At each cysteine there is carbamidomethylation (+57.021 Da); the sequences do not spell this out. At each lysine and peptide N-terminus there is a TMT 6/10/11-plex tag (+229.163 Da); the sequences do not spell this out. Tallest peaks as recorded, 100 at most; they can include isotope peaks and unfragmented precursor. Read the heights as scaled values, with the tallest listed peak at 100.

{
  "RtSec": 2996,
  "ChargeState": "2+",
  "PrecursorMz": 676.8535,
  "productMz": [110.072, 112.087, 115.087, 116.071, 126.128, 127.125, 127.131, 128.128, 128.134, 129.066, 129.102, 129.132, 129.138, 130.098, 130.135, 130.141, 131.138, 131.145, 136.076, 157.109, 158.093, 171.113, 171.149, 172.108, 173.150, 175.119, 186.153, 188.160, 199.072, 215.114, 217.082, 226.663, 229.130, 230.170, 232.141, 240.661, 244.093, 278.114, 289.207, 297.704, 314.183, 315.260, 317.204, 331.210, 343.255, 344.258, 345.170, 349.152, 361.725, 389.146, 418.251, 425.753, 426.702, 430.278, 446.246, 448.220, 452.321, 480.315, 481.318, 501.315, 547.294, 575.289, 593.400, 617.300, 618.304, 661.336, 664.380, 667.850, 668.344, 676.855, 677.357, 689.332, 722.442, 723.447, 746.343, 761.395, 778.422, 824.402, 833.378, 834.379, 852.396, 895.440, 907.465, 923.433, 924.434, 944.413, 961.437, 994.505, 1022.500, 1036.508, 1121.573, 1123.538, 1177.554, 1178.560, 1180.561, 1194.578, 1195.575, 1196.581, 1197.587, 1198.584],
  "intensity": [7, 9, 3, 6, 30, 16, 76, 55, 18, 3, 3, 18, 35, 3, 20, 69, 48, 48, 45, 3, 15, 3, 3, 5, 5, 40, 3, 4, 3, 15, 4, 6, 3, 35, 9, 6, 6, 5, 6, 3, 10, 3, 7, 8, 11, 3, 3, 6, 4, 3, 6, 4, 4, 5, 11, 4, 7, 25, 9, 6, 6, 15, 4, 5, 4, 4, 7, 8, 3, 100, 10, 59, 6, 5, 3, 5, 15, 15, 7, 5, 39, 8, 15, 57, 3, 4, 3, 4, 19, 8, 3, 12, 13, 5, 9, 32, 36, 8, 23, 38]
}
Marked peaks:
Imm-R-NH3 112.087
reporter ion 126.128
reporter ion 127.125
reporter ion 127.131
reporter ion 128.128
reporter ion 128.134
reporter ion 129.132
reporter ion 129.138
reporter ion 130.135
reporter ion 130.141
reporter ion 131.138
reporter ion 131.145
Imm-Y 136.076
y1-H2O 157.109
y1-NH3 158.093
AV internal 171.113
y1 175.119
y2-NH3 215.114
cleaved tag 230.170
y2 232.141
EN internal 244.093
NY internal 278.114
a1 289.207
y3-NH3 314.183
b1 317.204
y3 331.210
NYA internal 349.152
a2 418.251
y4 430.278
b2 446.246
NYAV internal 448.220
y5 501.315
a3 547.294
b3 575.289
a4 661.336
y6 664.380
precursor-H2O++ 667.850
precursor++ 676.855
precursor++ iso1 677.357
b4 689.332
y7-NH3 761.395
y7 778.422
a5 824.402
b5 852.396
a6 895.440
y8 907.465
b6 923.433
b6 iso1 924.434
a7 994.505
b7 1022.500
y9 1036.508
b8 1121.573
Leading candidate: SEENYAVVGR
Posterior probability: 99%
Modified residues: only the fixed ones
Monoisotopic mass: 1351.6935 Da
Mass error: -0.8 ppm
Matched intensity: 75%
Cleavages seen: 9 of 9
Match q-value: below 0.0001
Source protein: LD37516p (Dmel\CG11771, Q9VC06)
Stretches of unproven order: none

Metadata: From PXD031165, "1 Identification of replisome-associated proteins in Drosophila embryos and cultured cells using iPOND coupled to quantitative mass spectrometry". The sample originates from Drosophila melanogaster. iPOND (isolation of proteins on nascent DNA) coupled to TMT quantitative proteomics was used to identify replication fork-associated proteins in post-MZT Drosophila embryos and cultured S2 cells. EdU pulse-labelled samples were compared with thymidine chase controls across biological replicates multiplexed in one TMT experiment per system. Recorded for this sample: extract: iPOND streptavidin pull-down of EdU-labelled nascent chromatin; multiplexed conditions: EdU pulse and thymidine chase replicates. Protein digestion was performed with trypsin. Precursor fragmentation: HCD.